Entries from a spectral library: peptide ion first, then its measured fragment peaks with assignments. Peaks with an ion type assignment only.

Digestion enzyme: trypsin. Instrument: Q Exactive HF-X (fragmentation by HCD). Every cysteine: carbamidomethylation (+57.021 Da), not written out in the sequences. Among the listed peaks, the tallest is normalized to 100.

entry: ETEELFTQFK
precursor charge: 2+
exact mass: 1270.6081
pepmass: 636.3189
Ion m/z  relative abundance %  ion
102.057  64  a1
120.083  41  F immonium
129.104  34  y1-H2O
147.115  27  y1
203.105  28  a2
213.090  46  b2-H2O
231.099  26  b2
294.185  41  y2
342.134  35  b3-H2O
471.177  38  b4-H2O
523.292  78  y4
670.365  100  y5
783.450  50  y6
912.493  38  y7
1041.541  27  y8
Estimated confidence: very strong

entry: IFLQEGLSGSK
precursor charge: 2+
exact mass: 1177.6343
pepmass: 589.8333
Ion m/z  relative abundance %  ion
120.083  100  F immonium
129.104  24  y1-H2O
147.115  16  y1
233.168  39  a2
261.163  26  b2
548.314  9  y6
677.355  12  y7
805.417  11  y8
918.501  24  y9
1065.568  8  y10
Estimated confidence: very strong

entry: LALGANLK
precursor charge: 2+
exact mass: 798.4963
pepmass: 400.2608
Ion m/z  relative abundance %  ion
129.104  21  y1-H2O
130.088  10  y1-NH3
147.115  19  y1
157.136  100  a2
171.115  5  int. LG
185.131  70  b2
243.112  16  int. GAN
260.200  12  y2
308.199  6  y6++
356.197  20  int. LGAN
357.221  6  y3-NH3
374.246  12  y3
445.283  9  y4
502.305  73  y5
615.391  96  y6
686.429  53  y7
Estimated confidence: very strong

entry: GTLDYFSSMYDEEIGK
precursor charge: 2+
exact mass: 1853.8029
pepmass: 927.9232
Ion m/z  relative abundance %  ion
120.082  19  F immonium
129.104  18  y1-H2O
136.077  35  Y immonium
159.078  26  b2
204.137  40  y2
254.153  39  b3-H2O
317.222  22  y3
387.193  41  b4
532.244  17  b5-H2O
550.260  23  b5
575.309  22  y5
690.338  21  y6
853.403  34  y7
984.444  30  y8
1071.477  49  y9
1158.513  100  y10
1305.586  73  y11
1468.656  22  y12
1583.682  18  y13
Estimated confidence: very strong

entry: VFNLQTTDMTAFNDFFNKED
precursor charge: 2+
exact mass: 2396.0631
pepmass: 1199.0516
Ion m/z  relative abundance %  ion
120.083  18  F immonium
200.142  15  int. NL-CO
219.152  22  a2
228.137  15  int. NL
243.149  13  int. NK
247.147  29  b2
262.121  21  int. FN
356.198  14  int. NLQ
361.192  100  b3
375.207  11  int. FNL
391.187  22  y3
446.282  20  a4
474.277  28  b4
505.231  24  y4
585.315  11  b5-NH3
602.341  11  b5
652.303  21  y5
686.362  7  b6-NH3
799.369  18  y6
914.396  9  y7
1028.445  20  y8
1175.516  20  y9
1246.548  19  y10
1347.602  20  y11
1478.646  9  y12
1593.671  12  y13
1694.723  15  y14
1795.764  15  y15
Estimated confidence: very strong